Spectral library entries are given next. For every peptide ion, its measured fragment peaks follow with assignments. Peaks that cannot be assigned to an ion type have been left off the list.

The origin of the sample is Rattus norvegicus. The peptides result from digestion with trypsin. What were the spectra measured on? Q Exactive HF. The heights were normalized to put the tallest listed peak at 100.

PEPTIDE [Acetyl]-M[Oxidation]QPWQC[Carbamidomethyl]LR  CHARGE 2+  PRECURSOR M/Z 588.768
159.09 (25) imm W
175.12 (47) y1
190.05 (100) b1
288.20 (13) y2
448.23 (31) y3
559.27 (21) y4-NH3
576.29 (53) y4
762.37 (35) y5
859.42 (80) y6
970.46 (18) y7-NH3
987.48 (15) y7
Estimated confidence: 0.99

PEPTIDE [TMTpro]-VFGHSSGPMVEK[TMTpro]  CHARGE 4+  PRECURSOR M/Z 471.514
110.07 (35) imm H
120.08 (38) imm F
167.09 (10) int GH-CO
195.09 (10) int GH
226.16 (8) y1^2
305.21 (19) whole tag
342.16 (6) int FGH
451.32 (100) y1
562.35 (50) y2-H2O
580.36 (95) y2
679.43 (22) y3
948.52 (7) a7
976.52 (69) b7
1045.57 (27) a8
1073.57 (22) b8
1176.61 (39) a9
1186.60 (9) b9-H2O
1204.61 (68) b9
1275.68 (9) a10
1303.68 (6) b10
Estimated confidence: 0.99

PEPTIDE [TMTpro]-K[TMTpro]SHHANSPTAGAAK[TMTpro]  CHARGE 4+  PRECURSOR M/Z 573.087
110.07 (25) imm H
181.10 (6) int PT-H2O
185.09 (6) int SP
199.11 (7) int PT
200.10 (5) int AGA
305.21 (7) whole tag
390.57 (5) b5^3
451.32 (66) y1
522.36 (68) y2
593.39 (22) y3
650.42 (71) y4
721.45 (42) y5
775.94 (11) b9-H2O^2
822.50 (11) y6
919.55 (6) y7
933.61 (12) a3
961.61 (68) b3
1098.67 (42) b4
1169.70 (36) b5
1283.74 (83) b6
1352.76 (79) b7-H2O
1370.78 (100) b7
1550.87 (50) b9-H2O
1696.94 (22) b11
Estimated confidence: 0.99

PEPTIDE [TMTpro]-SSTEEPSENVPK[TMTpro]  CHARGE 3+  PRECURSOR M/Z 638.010
157.10 (3) int PS-CO
167.08 (5) int PS-H2O
185.09 (5) int PS
199.07 (1) int SE-H2O
217.08 (1) int SE
226.08 (2) int EN-H2O
244.09 (2) int EN
296.12 (8) int EPS-H2O
305.21 (4) whole tag
314.13 (4) int EPS
331.12 (2) int SEN
392.25 (4) b1
428.18 (15) int PSEN
451.32 (15) y1
479.28 (3) b2
527.25 (4) int PSENV
548.37 (100) y2
552.33 (1) a3
562.32 (3) b3-H2O
580.33 (6) b3
647.44 (2) y3
681.37 (3) a4
691.36 (3) b4-H2O
709.37 (26) b4
761.48 (2) y4
810.42 (11) a5
820.40 (5) b5-H2O
838.41 (79) b5
935.46 (2) b6
994.50 (1) a7
1004.49 (4) b7-H2O
1022.50 (3) b7
1057.58 (1) y7-NH3
1123.55 (1) a8
1133.53 (3) b8-H2O
1151.54 (5) b8
1247.57 (1) b9-H2O
1265.58 (7) b9
1364.65 (4) b10
Estimated confidence: 0.99

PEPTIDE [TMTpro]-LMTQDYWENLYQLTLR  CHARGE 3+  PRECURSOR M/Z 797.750
136.08 (58) imm Y
159.09 (64) imm W
175.12 (13) y1
244.09 (8) int QD
288.20 (6) y2
292.13 (5) int YQ
305.21 (4) whole tag
316.13 (5) int WE
345.14 (6) int TQD
389.25 (11) y3
390.30 (4) a1
418.30 (24) b1
430.17 (3) int WEN
502.33 (13) y4
549.34 (34) b2
613.37 (4) y5-NH3
630.39 (20) y5
632.38 (11) b3-H2O
650.39 (18) b3
760.43 (5) b4-H2O
778.45 (12) b4
793.46 (60) y6
875.46 (6) b5-H2O
876.44 (4) b5-NH3
893.47 (100) b5
906.54 (18) y7
1003.56 (6) y8-NH3
1020.58 (47) y8
1028.54 (13) a6
1039.50 (3) b6-NH3
1056.54 (59) b6
1131.62 (4) y9-H2O
1132.60 (13) y9-NH3
1149.63 (43) y9
1214.61 (3) a7
1242.61 (22) b7
1318.68 (6) y10-NH3
1335.71 (22) y10
1371.66 (5) b8
1485.70 (4) b9
1498.77 (4) y11
1598.78 (7) b10
1613.79 (3) y12
Estimated confidence: 0.99